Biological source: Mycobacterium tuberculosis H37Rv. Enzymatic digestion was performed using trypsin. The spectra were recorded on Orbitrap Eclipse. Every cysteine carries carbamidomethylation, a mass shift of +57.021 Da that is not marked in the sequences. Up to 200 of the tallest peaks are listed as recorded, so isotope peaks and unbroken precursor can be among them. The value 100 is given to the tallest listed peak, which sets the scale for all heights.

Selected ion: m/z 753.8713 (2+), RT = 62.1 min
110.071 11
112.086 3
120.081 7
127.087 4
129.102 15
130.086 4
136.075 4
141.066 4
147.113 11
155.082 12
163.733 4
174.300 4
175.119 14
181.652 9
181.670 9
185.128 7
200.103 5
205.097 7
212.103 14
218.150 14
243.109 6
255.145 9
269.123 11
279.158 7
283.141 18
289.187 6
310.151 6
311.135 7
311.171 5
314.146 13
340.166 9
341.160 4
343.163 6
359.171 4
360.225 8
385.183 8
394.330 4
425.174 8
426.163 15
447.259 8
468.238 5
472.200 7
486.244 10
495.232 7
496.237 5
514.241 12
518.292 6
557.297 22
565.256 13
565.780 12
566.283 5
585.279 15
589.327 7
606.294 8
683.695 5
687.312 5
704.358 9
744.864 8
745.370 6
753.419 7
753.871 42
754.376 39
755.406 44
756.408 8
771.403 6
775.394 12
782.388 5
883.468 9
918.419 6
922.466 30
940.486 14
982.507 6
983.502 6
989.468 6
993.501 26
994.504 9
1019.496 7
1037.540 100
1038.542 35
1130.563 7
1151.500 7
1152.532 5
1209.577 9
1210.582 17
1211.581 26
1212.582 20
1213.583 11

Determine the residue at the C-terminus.
Residue: lysine (K).

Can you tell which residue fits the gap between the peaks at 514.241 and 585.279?
They sit 71.038 apart, and that matches alanine (A) (residue mass 71.037).

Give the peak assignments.
y1 147.113; y2 218.150; y3 289.187; y4 360.225; y5 447.259; y6 518.292; y7 589.327; y8 704.358; y9 775.394; y10 922.466; y11 993.501; y12 1130.563; y12^2+ 565.780; b2 205.097; b5 514.241; b6 585.279; b9 918.419; b10^2+ 495.232; y1-H2O 129.102; y1-NH3 130.086; b4-H2O 359.171; b12-H2O^2+ 565.256; a5 486.244; precursor-H2O^2+ 744.864; precursor^2+ 753.871; int(ATH) 310.151; imm(H) 110.071; imm(F) 120.081; y12^2+ 13C 566.283; precursor-H2O^2+ 13C 745.370; precursor^2+ 13C 754.376; y11 13C 994.504

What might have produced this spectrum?
FGATHAFADAASAAAK
Match confidence: 99%

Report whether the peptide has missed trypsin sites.
No.

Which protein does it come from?
Putative alcohol dehydrogenase D (adhD, P9WQB9), residues 228 to 243.

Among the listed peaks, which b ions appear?
b2, b5, b6, b9 and b10.

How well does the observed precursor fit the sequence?
m/z (calc) = 753.8704; error = +1.2 ppm.